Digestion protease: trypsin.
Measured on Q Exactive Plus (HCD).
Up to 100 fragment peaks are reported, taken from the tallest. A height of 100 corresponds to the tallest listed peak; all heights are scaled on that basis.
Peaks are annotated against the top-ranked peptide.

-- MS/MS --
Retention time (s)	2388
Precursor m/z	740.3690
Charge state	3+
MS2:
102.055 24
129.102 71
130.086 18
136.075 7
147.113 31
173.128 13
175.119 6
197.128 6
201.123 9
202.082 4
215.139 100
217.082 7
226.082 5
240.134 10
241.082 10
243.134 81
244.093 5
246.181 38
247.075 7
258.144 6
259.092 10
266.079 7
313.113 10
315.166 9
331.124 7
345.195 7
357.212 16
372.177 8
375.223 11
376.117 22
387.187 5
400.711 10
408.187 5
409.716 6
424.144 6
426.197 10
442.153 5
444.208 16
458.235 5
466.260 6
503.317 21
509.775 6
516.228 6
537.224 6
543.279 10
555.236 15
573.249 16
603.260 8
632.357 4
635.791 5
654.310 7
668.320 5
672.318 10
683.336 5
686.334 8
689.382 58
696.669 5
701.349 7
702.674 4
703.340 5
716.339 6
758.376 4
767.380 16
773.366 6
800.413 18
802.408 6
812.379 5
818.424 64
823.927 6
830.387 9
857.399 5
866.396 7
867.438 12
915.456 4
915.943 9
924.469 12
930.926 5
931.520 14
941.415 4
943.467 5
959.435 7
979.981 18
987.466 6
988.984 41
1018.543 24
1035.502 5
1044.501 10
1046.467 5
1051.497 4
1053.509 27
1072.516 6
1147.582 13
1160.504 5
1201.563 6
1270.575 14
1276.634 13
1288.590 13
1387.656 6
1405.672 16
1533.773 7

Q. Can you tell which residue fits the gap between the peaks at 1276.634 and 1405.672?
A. That is a gap of 129.038, so it matches glutamate (E) (residue mass 129.043).

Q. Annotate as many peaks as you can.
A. 102.055 = E immonium | 129.102 = y1-18 | 130.086 = y1-17 | 147.113 = y1 | 173.128 = internal SL-28 | 201.123 = internal SL | 202.082 = internal NS | 215.139 = a2 | 217.082 = internal ES | 226.082 = internal EN-18 | 240.134 = internal KE-18 | 241.082 = internal EE-18 | 243.134 = b2 | 244.093 = internal EN | 246.181 = y2 | 258.144 = internal KE | 259.092 = internal EE | 313.113 = internal ENS-18 | 315.166 = internal NSL | 331.124 = internal ENS | 345.195 = y6^2 | 357.212 = y3-18 | 372.177 = b3 | 375.223 = y3 | 387.187 = internal KEE | 400.711 = y7-18^2 | 409.716 = y7^2 | 444.208 = internal ENSL | 466.260 = y8^2 | 503.317 = y4 | 509.775 = y9^2 | 516.228 = internal KEEE | 555.236 = b5-18 | 573.249 = b5 | 632.357 = y5 | 635.791 = b11-18^2 | 668.320 = b6-18 | 686.334 = b6 | 689.382 = y6 | 701.349 = b12^2 | 702.674 = y18^3 | 703.340 = y12^2 | 758.376 = y13-18^2 | 767.380 = y13^2 | 800.413 = y7-18 | 818.424 = y7 | 823.927 = y14^2 | 867.438 = y15^2 | 915.456 = y16-18^2 | 915.943 = y16-17^2 | 924.469 = y16^2 | 931.520 = y8 | 943.467 = b8 | 979.981 = y17-18^2 | 987.466 = b17^2 | 988.984 = y17^2 | 1018.543 = y9 | 1044.501 = y18-18^2 | 1053.509 = y18^2 | 1072.516 = b9 | 1147.582 = y10 | 1201.563 = b10 | 1270.575 = b11-18 | 1276.634 = y11 | 1288.590 = b11 | 1387.656 = y12-18 | 1405.672 = y12 | 1533.773 = y13

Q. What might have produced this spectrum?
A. IEENSLKEEESIEGEKEVK
Confidence: very high, 99%